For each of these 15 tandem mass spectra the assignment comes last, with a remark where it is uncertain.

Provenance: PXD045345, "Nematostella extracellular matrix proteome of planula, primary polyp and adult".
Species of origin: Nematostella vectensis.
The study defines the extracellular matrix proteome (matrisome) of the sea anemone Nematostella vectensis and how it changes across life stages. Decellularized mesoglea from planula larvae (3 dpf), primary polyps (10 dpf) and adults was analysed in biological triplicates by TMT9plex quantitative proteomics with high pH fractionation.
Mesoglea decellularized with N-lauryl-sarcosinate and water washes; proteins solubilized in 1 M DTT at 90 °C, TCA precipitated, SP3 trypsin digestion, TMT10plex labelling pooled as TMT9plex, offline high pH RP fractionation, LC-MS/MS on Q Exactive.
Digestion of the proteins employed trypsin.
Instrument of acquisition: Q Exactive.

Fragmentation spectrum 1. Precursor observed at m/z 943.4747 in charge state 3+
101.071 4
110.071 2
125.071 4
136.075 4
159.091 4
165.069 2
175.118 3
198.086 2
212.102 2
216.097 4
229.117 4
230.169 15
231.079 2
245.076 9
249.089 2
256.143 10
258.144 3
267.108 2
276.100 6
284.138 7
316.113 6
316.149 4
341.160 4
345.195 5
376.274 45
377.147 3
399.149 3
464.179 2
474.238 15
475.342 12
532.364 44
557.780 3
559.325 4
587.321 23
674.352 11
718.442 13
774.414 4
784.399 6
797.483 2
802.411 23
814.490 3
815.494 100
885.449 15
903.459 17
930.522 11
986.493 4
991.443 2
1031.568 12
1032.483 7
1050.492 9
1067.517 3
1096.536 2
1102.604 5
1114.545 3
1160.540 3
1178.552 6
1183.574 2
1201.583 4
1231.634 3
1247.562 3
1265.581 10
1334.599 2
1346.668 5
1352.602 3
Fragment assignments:
376.274 y1
475.342 y2
532.364 y3
718.442 y4
815.494 y5
930.522 y6
1031.568 y7
1102.604 y8
1346.668 y10
345.195 b1
474.238 b2
587.321 b3
674.352 b4
802.411 b5
903.459 b6
1050.492 b7
1178.552 b8
1265.581 b9
1067.517 y17-H2O(2+)
784.399 b5-H2O
885.449 b6-H2O
986.493 b7-CH4SO
1032.483 b7-H2O
1160.540 b8-H2O
1201.583 b9-CH4SO
1247.562 b9-H2O
559.325 a3
774.414 a5
198.086 int(SQ-H2O)
216.097 int(SQ)
229.117 int(LD)
231.079 int(TM[+15.9949]-H2O)
245.076 int(DE)
249.089 int(TM[+15.9949])
256.143 int(PW-CO)
276.100 int(M[+15.9949]Q)
284.138 int(PW)
316.113 int(DEA)
341.160 int(PWG)
377.147 int(QTM[+15.9949])
464.179 int(SQTM[+15.9949])
101.071 immonium Q
159.091 immonium W
230.169 cleaved tag
Sequences that fit: {"[+229.1629]-DEISQTM[+15.9949]QSTLDEATDPWGVK[+229.1629] at M+3": "99%"}

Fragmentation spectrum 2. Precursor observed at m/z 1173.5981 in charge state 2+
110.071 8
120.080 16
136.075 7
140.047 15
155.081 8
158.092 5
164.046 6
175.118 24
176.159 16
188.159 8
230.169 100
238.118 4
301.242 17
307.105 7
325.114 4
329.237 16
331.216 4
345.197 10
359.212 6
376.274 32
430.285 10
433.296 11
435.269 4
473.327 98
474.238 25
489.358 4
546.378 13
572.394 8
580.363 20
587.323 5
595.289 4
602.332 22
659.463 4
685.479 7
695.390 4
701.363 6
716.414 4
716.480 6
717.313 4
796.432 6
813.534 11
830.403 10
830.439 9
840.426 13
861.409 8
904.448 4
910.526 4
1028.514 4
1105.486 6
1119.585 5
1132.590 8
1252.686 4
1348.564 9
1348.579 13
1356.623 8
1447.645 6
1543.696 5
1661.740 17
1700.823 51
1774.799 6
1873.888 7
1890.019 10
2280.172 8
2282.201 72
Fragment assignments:
376.274 y1
433.296 y2
580.363 y3
695.390 y4
796.432 y5
1252.686 y9
329.237 b1
430.285 b2
602.332 b4
830.439 b6
1700.823 b14-CH4SO
301.242 a1
120.080 immonium F
230.169 cleaved tag
Sequences that fit: {"[+229.1629]-VTGDLDM[+15.9949]DTLEITDFGK[+229.1629] at M+2": "90%"}

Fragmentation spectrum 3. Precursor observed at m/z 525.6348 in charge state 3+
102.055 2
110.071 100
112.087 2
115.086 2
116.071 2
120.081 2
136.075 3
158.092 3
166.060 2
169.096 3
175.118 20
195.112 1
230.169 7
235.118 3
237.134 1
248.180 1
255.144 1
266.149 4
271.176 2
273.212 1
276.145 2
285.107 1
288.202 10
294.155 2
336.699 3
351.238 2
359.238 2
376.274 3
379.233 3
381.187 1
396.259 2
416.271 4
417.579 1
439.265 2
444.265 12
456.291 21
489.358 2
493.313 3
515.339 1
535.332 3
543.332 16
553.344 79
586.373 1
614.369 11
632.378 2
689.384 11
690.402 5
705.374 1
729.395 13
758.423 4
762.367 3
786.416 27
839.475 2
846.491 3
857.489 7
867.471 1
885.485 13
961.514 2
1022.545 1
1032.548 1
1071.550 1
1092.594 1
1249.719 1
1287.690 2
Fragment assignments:
175.118 y1
288.202 y2
359.238 y3
456.291 y4
553.344 y5
690.402 y6
846.491 y8
961.514 y9
1032.548 y10
444.265 b2
543.332 b3
614.369 b4
729.395 b5
786.416 b6
885.485 b7
1022.545 b8
1287.690 b11
158.092 y1-NH3
271.176 y2-NH3
439.265 y4-NH3
867.471 b7-H2O
416.271 a2
515.339 a3
586.373 a4
758.423 a6
857.489 a7
169.096 int(PA)
195.112 int(PP)
235.118 int(HP)
237.134 int(VH)
266.149 int(PPA)
294.155 int(GVH)
379.233 int(PPAI)
110.071 immonium H
112.087 immonium R-NH3
230.169 cleaved tag
Sequences that fit: {"[+229.1629]-DVVAN[+0.9840]GVHPPAIR": "99%"}

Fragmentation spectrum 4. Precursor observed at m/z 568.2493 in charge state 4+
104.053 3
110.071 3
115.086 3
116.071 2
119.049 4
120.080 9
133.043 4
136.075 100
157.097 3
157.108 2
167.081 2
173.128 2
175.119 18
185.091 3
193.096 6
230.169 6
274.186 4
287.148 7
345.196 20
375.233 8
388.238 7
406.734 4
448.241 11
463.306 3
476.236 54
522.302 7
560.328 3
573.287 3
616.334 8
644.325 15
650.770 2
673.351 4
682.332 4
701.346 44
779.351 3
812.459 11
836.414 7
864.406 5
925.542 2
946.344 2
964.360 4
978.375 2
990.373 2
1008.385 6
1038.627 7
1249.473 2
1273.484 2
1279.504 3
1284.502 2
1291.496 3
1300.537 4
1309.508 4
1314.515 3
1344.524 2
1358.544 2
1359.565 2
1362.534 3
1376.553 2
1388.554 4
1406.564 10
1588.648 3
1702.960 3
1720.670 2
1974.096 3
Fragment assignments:
175.119 y1
274.186 y2
375.233 y3
522.302 y4
682.332 y5
1309.508 y11
1406.564 y12
345.196 b1
476.236 b2
573.287 b3
644.325 b4
701.346 b5
864.406 b6
1300.537 b10
1588.648 b13
157.108 y1-H2O
779.351 y6-NH3
1291.496 y11-H2O
1388.554 y12-H2O
448.241 a2
616.334 a4
673.351 a5
836.414 a6
157.097 int(PS-CO)
167.081 int(PS-H2O)
185.091 int(PS)
104.053 immonium M
120.080 immonium F
133.043 immonium C(cam)
136.075 immonium Y
230.169 cleaved tag
Sequences that fit: {"[+229.1629]-DMPAGYPSVDSSNC[+57.0215]FTVR + a calcium ion in place of two protons (+37.947 Da) (site open)": "90%"}

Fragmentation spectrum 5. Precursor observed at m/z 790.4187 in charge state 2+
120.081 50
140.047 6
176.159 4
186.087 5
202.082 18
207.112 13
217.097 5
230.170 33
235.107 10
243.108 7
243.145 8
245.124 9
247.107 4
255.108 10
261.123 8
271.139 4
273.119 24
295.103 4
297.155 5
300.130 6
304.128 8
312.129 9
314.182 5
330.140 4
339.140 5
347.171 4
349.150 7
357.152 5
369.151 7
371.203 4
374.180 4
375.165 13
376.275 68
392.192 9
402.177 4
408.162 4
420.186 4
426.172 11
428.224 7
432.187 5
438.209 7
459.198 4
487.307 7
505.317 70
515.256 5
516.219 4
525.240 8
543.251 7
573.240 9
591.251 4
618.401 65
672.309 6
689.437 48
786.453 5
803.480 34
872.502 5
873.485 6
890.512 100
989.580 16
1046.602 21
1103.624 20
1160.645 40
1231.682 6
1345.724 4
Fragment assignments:
376.275 y1
505.317 y2
618.401 y3
689.437 y4
803.480 y5
890.512 y6
989.580 y7
1046.602 y8
1103.624 y9
1160.645 y10
1231.682 y11
1345.724 y13
235.107 b2
349.150 b4
420.186 b5
591.251 b8
487.307 y2-H2O
786.453 y5-NH3
872.502 y6-H2O
873.485 y6-NH3
217.097 b2-H2O
402.177 b5-H2O
459.198 b6-H2O
516.219 b7-H2O
573.240 b8-H2O
672.309 b9-H2O
207.112 a2
392.192 a5
186.087 int(NA)
202.082 int(SN)
243.108 int(GGAG)
255.108 int(SNA-H2O)
271.139 int(GGGV)
273.119 int(SNA)
120.081 immonium F
230.170 cleaved tag
Sequences that fit: {"FSGGAGGGVSNALEK[+229.1629]": "99%"}

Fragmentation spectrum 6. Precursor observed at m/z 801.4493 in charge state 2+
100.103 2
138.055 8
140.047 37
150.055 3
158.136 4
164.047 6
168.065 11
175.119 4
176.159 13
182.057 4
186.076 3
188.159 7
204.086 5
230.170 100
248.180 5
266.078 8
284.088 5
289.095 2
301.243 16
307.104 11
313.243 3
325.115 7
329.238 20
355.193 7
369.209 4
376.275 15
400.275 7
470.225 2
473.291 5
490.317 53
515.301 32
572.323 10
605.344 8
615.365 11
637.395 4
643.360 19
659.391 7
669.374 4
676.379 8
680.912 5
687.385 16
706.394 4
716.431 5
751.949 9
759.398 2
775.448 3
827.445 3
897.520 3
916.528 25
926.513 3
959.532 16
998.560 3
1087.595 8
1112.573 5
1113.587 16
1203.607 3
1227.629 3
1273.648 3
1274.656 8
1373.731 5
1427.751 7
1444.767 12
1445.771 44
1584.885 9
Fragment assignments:
376.275 y1
490.317 y2
605.344 y3
676.379 y4
775.448 y5
959.532 y7
1087.595 y9
1273.648 y11
329.238 b1
400.275 b2
515.301 b3
572.323 b4
643.360 b5
827.445 b7
926.513 b8
1112.573 b10
473.291 y2-NH3
301.243 a1
615.365 a5
470.225 int(PSVAD)
230.170 cleaved tag
Sequences that fit: {"[+229.1629]-VAN[+0.9840]GAPSVADNK[+229.1629]": "99%"}

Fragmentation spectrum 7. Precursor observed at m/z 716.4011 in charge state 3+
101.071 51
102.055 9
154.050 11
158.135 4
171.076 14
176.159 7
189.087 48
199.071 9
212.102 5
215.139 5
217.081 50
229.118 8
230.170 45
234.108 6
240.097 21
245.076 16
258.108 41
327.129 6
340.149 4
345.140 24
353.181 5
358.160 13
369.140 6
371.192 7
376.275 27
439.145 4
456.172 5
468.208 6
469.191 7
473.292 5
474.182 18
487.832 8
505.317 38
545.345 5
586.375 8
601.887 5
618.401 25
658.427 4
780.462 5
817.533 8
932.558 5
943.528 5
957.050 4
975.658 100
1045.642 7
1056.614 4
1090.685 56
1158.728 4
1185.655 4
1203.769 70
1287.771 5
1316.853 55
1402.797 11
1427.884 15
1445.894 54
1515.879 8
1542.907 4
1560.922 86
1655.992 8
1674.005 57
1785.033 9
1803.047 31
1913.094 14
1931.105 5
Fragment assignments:
376.275 y1
505.317 y2
618.401 y3
975.658 y4
1090.685 y5
1203.769 y6
1316.853 y7
1445.894 y8
1560.922 y9
1674.005 y10
1803.047 y11
1931.105 y12
217.081 b2
345.140 b3
474.182 b4
1427.884 y8-H2O
1542.907 y9-H2O
1655.992 y10-H2O
1785.033 y11-H2O
1913.094 y12-H2O
957.050 y12-H2O(2+)
199.071 b2-H2O
327.129 b3-H2O
456.172 b4-H2O
189.087 a2
229.118 int(LD)
240.097 int(EQ-H2O)
245.076 int(DE)
258.108 int(EQ)
340.149 int(ELD-H2O)
353.181 int(QEL-H2O)
358.160 int(ELD)
371.192 int(QEL)
473.292 int(DK[+229.1629])
586.375 int(LDK[+229.1629])
101.071 immonium Q
102.055 immonium E
230.170 cleaved tag
Sequences that fit: {"SEQELDELLDK[+229.1629]IEK[+229.1629]": "99%"}

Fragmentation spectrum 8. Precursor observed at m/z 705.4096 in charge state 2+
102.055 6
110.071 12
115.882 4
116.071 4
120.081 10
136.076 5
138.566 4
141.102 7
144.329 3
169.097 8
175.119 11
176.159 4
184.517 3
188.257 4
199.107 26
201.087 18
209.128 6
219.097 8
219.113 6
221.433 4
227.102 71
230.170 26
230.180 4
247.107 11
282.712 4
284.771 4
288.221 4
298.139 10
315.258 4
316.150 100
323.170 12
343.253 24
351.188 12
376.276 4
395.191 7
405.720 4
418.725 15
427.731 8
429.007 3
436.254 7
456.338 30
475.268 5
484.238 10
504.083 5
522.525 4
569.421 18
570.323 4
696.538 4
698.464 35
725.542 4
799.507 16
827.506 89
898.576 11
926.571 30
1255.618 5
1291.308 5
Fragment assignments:
219.097 y2
316.150 y3
484.238 y5
343.253 b1
456.338 b2
569.421 b3
698.464 b4
827.506 b5
926.571 b6
201.087 y2-H2O
298.139 y3-H2O
315.258 a1
799.507 a5
898.576 a6
141.102 int(PA-CO)
169.097 int(PA)
199.107 int(PQ[+0.9840]-CO)
227.102 int(PQ[+0.9840])
395.191 int(PAPQ[+0.9840])
102.055 immonium E
230.170 cleaved tag
Sequences that fit: {"[+229.1629]-IIIEEVPAPQ[+0.9840]A": "98%"}

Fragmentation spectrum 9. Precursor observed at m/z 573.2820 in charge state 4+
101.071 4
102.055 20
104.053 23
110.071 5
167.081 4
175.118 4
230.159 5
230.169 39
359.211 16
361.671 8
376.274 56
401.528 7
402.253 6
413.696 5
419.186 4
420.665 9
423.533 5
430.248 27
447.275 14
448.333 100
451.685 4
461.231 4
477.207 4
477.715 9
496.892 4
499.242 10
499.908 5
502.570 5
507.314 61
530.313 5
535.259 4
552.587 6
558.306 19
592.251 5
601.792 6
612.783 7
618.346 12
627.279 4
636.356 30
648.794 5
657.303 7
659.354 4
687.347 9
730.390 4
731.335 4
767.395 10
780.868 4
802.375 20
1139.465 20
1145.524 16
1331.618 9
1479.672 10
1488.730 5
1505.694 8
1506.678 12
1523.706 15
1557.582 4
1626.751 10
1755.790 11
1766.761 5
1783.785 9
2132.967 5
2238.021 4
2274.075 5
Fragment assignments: no ion series assigned
Sequences that fit: no reliable match

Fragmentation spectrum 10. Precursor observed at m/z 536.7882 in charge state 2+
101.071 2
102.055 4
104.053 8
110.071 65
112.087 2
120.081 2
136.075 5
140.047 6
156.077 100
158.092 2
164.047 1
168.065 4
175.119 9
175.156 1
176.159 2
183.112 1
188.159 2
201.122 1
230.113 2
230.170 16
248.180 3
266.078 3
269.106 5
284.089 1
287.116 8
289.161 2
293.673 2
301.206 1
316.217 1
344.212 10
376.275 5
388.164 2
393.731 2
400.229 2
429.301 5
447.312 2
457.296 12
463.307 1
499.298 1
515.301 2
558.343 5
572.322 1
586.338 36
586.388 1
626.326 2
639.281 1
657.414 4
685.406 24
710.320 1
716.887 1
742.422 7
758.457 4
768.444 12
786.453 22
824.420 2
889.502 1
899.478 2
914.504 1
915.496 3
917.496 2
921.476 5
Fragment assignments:
156.077 y1
287.116 y2
388.164 y3
344.212 b1
457.296 b2
586.338 b3
685.406 b4
786.453 b5
917.496 b6
269.106 y2-H2O
768.444 b5-H2O
899.478 b6-H2O
316.217 a1
429.301 a2
558.343 a3
657.414 a4
758.457 a5
889.502 a6
183.112 int(VT-H2O)
201.122 int(VT)
102.055 immonium E
104.053 immonium M
110.071 immonium H
230.170 cleaved tag
Sequences that fit: {"[+229.1629]-NIEVTMH": "99%"}

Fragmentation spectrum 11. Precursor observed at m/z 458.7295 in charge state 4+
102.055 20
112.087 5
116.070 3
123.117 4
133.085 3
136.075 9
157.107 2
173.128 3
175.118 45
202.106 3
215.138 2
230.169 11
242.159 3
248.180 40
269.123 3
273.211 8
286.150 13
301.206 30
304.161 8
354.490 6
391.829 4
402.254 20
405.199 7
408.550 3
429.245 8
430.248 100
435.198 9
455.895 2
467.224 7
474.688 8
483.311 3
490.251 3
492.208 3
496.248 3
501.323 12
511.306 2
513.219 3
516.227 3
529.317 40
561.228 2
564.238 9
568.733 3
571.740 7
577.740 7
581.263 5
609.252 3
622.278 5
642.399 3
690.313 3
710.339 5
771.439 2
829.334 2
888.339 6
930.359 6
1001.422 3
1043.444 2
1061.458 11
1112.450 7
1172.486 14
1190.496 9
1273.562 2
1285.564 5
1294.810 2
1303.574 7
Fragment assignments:
175.118 y1
304.161 y2
467.224 y3
581.263 y4
474.688 y7(2+)
1061.458 y8
1190.496 y9
1303.574 y10
301.206 b1
430.248 b2
529.317 b3
642.399 b4
771.439 b5
157.107 y1-H2O
286.150 y2-H2O
564.238 y4-NH3
930.359 y7-H2O
1043.444 y8-H2O
1172.486 y9-H2O
1285.564 y10-H2O
511.306 b3-H2O
273.211 a1
402.254 a2
501.323 a3
102.055 immonium E
112.087 immonium R-NH3
136.075 immonium Y
230.169 cleaved tag
Sequences that fit: {"[+229.1629]-AEVLEISLENYER with a calcium ion in place of two protons (+37.947 Da) (unlocalised)": "90%"}

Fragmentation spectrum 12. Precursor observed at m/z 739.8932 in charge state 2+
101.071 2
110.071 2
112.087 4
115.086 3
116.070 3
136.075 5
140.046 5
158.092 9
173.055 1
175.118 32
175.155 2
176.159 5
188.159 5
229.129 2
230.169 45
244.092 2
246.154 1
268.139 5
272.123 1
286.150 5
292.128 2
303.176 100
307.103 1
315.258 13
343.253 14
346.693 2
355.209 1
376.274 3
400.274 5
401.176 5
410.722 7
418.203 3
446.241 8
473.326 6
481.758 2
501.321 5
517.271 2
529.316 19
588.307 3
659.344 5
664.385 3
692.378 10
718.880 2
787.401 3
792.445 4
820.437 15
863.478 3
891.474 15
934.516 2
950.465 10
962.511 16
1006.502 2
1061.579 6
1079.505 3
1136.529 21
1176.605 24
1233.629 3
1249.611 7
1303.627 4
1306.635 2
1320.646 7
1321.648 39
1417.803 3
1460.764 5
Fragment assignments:
175.118 y1
246.154 y2
303.176 y3
418.203 y4
517.271 y5
588.307 y6
659.344 y7
787.401 y8
950.465 y9
1079.505 y10
1136.529 y11
343.253 b1
400.274 b2
529.316 b3
692.378 b4
820.437 b5
891.474 b6
962.511 b7
1061.579 b8
1176.605 b9
1233.629 b10
158.092 y1-NH3
229.129 y2-NH3
286.150 y3-NH3
401.176 y4-NH3
315.258 a1
501.321 a3
664.385 a4
792.445 a5
863.478 a6
934.516 a7
173.055 int(DG)
244.092 int(DGA)
272.123 int(VDG)
292.128 int(YQ)
101.071 immonium Q
112.087 immonium R-NH3
136.075 immonium Y
230.169 cleaved tag
Sequences that fit: {"[+229.1629]-LGEYQAAVDGAR": "99%"}

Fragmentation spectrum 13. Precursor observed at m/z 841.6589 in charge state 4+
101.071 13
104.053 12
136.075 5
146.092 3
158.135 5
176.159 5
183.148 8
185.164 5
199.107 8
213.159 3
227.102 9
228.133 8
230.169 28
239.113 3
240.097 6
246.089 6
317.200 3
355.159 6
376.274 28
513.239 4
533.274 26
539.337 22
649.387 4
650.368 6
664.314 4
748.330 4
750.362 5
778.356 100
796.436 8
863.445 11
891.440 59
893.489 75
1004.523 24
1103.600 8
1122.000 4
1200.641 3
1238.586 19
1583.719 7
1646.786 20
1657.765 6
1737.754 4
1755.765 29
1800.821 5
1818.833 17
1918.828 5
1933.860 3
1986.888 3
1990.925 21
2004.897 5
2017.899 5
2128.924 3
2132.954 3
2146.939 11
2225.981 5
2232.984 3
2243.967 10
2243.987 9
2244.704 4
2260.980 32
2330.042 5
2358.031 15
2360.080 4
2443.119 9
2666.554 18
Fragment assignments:
376.274 y1
539.337 y2
796.436 y4
893.489 y5
1933.860 y14
2004.897 y15
2132.954 y16
2360.080 y18
317.200 b1
533.274 b3
664.314 b4
778.356 b5
891.440 b6
1004.523 b7
1103.600 b8
1583.719 b12
1755.765 b14
1918.828 b15
2017.899 b16
2146.939 b17
2260.980 b18
2358.031 b19
649.387 y3-H2O
650.368 y3-NH3
1200.641 y8-NH3
1986.888 y15-H2O
2243.987 y17-NH3
1122.000 y17-H2O(2+)
1737.754 b14-H2O
2128.924 b17-H2O
2243.967 b18-NH3
750.362 a5
863.445 a6
2232.984 a18
2330.042 a19
185.164 int(LV-CO)
199.107 int(PE-CO)
213.159 int(LV)
227.102 int(PE)
228.133 int(NI)
246.089 int(MN)
355.159 int(PEQ)
101.071 immonium Q
104.053 immonium M
136.075 immonium Y
230.169 cleaved tag
Sequences that fit: {"[+229.1629]-SSEMNILVQQADGDYVENPLPEQYK[+229.1629] with a calcium ion in place of two protons (+37.947 Da); the site is not settled": "90%"}

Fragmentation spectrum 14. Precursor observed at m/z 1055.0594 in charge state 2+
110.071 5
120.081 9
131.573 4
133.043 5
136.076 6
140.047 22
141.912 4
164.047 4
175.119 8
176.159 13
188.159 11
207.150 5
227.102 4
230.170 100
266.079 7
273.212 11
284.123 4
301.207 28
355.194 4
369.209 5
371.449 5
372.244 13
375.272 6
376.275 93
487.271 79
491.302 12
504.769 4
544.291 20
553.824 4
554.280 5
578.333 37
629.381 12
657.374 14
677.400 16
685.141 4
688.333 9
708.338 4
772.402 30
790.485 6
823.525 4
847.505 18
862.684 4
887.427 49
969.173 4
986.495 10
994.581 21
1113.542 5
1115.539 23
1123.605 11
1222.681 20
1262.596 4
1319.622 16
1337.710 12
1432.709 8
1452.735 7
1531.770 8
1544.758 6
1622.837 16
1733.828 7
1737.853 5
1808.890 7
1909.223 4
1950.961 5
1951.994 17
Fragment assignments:
376.275 y1
491.302 y2
578.333 y3
677.400 y4
790.485 y5
847.505 y6
994.581 y7
1123.605 y8
1222.681 y9
1337.710 y10
1452.735 y11
1622.837 y13
1737.853 y14
1808.890 y15
301.207 b1
372.244 b2
487.271 b3
544.291 b4
657.374 b5
772.402 b6
887.427 b7
986.495 b8
1115.539 b9
1262.596 b10
1319.622 b11
1432.709 b12
1531.770 b13
1733.828 b15
273.212 a1
629.381 a5
120.081 immonium F
230.170 cleaved tag
Sequences that fit: {"[+229.1629]-AADGIDDVEFGIVSDK[+229.1629]": "99%"}

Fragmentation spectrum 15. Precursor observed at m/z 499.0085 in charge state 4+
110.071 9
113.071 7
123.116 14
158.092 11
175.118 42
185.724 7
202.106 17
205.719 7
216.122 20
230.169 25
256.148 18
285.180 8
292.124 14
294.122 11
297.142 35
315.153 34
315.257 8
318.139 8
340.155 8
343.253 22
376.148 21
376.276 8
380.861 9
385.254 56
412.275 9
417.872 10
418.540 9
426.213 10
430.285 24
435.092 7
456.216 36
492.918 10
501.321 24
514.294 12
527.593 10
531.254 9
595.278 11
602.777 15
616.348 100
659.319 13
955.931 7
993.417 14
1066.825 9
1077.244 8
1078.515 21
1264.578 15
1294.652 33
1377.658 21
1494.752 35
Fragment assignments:
175.118 y1
385.254 y3
514.294 y4
1078.515 y9
1264.578 y11
1377.658 y12
343.253 b1
430.285 b2
501.321 b3
616.348 b4
158.092 y1-NH3
595.278 y10-H2O(2+)
412.275 b2-H2O
315.257 a1
230.169 cleaved tag
Sequences that fit: {"[+229.1629]-LSADLGELGQDLEPIR with a calcium ion in place of two protons (+37.947 Da); the site is not settled": "90%"}